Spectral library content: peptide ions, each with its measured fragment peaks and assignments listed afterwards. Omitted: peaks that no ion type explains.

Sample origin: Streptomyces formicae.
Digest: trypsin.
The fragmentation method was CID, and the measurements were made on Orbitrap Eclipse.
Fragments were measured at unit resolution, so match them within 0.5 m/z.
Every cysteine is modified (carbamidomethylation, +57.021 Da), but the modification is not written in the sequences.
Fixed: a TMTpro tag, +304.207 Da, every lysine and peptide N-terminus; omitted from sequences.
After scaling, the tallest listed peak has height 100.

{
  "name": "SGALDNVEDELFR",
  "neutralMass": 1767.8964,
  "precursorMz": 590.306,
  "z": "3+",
  "mass_to_charge": [322.21, 431.73, 481.25, 520.32, 545.95, 564.27, 633.39, 667.81, 679.33, 724.28, 797.86, 808.38, 809.36, 862.37],
  "height": [26, 30, 98, 18, 27, 12, 23, 19, 34, 26, 15, 100, 32, 23],
  "assignment": ["y2", "b6 2+", "b7 2+", "b3", "b8 2+", "y4", "b4", "b10 2+", "y5", "b11 2+", "b12 2+", "y6", "y6 13C", "b6"]
}
ID confidence: very high, 99%